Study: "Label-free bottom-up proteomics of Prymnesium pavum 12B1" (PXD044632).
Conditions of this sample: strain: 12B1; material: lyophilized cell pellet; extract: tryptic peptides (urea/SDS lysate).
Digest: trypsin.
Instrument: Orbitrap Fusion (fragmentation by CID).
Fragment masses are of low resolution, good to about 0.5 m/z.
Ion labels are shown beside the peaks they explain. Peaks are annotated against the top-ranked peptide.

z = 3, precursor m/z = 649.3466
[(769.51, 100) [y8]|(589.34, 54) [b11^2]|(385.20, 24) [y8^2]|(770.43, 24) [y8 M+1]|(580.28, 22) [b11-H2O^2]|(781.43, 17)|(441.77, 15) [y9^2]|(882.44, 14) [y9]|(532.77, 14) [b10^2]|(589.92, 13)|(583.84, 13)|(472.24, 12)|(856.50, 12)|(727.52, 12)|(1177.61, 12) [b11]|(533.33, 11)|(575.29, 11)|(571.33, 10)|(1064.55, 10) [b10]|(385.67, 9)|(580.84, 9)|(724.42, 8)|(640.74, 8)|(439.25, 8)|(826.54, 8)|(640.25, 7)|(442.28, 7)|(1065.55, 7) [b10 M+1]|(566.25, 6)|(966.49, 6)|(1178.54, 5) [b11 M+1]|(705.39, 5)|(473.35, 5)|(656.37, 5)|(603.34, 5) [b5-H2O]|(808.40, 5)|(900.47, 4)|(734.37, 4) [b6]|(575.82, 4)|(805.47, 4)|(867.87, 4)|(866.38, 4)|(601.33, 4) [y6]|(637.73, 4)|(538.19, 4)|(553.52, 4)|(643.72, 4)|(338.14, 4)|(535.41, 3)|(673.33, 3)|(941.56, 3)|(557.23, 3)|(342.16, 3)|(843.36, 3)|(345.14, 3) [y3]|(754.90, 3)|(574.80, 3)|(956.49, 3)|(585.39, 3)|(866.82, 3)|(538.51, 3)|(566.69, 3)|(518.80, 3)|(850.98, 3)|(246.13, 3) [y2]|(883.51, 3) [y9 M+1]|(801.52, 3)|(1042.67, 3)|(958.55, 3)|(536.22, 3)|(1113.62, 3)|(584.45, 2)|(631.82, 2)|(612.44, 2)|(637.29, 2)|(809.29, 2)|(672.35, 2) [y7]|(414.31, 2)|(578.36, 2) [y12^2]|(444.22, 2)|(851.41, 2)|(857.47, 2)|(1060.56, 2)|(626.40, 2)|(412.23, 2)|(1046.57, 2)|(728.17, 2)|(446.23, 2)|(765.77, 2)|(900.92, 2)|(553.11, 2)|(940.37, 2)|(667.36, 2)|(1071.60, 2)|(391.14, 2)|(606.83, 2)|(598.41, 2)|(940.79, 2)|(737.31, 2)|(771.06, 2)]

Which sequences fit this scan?
1. YRDVSIGSGELPAQGAVVK [secure, 99%]

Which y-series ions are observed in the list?
y2, y3, y6, y7, y8, y9 and y12.

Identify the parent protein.
peptidylprolyl isomerase (AB1Y20_012516, A0AB34IKX2), residues 53 to 71.

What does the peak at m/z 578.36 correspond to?
The signal at m/z 578.36 is annotated y12^2: the last 12 residues (SGELPAQGAVVK), charge 2+.

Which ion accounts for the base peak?
Peak m/z 769.51 -> y8: the last 8 residues (PAQGAVVK), charge 1+.